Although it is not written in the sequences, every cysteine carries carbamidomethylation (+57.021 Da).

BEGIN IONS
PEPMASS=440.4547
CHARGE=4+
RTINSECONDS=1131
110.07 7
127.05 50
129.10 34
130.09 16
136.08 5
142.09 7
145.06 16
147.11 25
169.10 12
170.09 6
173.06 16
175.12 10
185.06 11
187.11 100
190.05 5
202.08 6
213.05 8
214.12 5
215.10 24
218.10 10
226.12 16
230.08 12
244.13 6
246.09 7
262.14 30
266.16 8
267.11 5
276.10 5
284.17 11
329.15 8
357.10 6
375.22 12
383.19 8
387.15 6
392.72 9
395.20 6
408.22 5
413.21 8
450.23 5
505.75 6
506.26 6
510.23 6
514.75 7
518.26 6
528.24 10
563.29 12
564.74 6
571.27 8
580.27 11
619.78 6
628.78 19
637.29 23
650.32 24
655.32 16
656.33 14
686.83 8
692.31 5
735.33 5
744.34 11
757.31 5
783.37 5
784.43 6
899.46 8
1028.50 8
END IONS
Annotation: y1 +K (147.11), y2 +H (284.17), y3 +E (413.21), y4 +D (528.24), y5 +K (656.33), y6 +K (784.43), y6^2 (392.72), y7 +D (899.46), y7^2 (450.23), y8 +E (1028.50), y8^2 (514.75), y9^2 +M (580.27), y10^2 +N (637.29), y11^2 +V (686.83), y12^2 +D (744.34), b2 +GD (173.06), b4 +VD (387.15), y1-H2O (129.10), y1-NH3 (130.09), y2-H2O (266.16), y3-H2O (395.20), y4-H2O (510.23), y8-H2O^2 (505.75), y9-H2O^2 (571.27), y10-NH3^2 (628.78), a2 (145.06), a3 (244.13), internal-DVN (329.15), imm. H (110.07)
Likeliest peptide: GDVDVNMEDKKDEHK (confidence 0.99)
Calculated mass: 1757.7890 Da; Precursor error: +0.4 ppm; Intensity explained: 42%; Bond coverage: 13 of 14; Protein: 1-phosphatidylinositol 4,5-bisphosphate phosphodiesterase gamma-2 (PLCG2, P16885); Residues: 462-476; Residues whose order the peaks leave open: G1-D2

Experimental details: Sample species: Homo sapiens. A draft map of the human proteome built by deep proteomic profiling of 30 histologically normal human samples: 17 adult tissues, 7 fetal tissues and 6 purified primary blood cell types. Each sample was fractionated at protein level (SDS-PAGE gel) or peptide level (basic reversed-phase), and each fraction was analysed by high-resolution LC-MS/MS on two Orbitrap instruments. Conditions of this sample: clinical group: histologically normal; time: adult; material: B cells; extract: basic reversed-phase peptide fractionation; method: basic reversed-phase fractionation, LTQ Orbitrap Elite; fraction: 09. The sample was digested using trypsin. Acquired with HCD fragmentation.